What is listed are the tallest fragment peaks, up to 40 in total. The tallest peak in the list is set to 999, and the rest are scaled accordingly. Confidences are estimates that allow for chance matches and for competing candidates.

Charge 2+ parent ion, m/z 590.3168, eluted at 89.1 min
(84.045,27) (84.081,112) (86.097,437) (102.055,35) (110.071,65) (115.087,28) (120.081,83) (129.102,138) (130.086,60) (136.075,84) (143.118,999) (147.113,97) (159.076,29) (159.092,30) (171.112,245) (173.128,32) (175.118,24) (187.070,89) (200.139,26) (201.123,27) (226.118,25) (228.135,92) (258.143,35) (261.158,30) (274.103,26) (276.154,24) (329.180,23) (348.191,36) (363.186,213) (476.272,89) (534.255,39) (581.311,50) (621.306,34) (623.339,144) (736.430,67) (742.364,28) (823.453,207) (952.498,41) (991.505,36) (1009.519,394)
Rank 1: GIGESLFISEK
How sure: confident, 99%
Calculated monoisotopic mass: 1178.6183 Da
Bonds covered: 9 of 10
From protein: Two-component response regulator (BATR1942_15640, A0ABM5M1N6)
Protein's organism: Bacillus atrophaeus
Peak annotations: imm(E-18) 84.05; imm(K-17) 84.08; imm(L/I) 86.10; imm(E) 102.06; imm(F) 120.08; y1-18 129.10; y1-17 130.09; a2 143.12; y1 147.11; internal GE-28 159.08; b2 171.11; internal SL-28 173.13; internal GE 187.07; a3 200.14; internal SL 201.12; b3 228.14; y2-18 258.14; internal LF 261.16; internal GES 274.10; y2 276.15; internal SLF 348.19; y3 363.19; y4 476.27; parent-18^2 581.31; y5 623.34; y6 736.43; y7 823.45; y8 952.50; y9-18 991.51; y9 1009.52

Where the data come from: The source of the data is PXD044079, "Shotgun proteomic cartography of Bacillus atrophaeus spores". In terms of species, the sample is from Bacillus atrophaeus ATCC 9372. Sample details: strain: ATCC 9372; material: spores; extract: SDS-PAGE single band, trypsin digest. Digestion of the proteins employed trypsin. Instrument for these spectra: Q Exactive HF.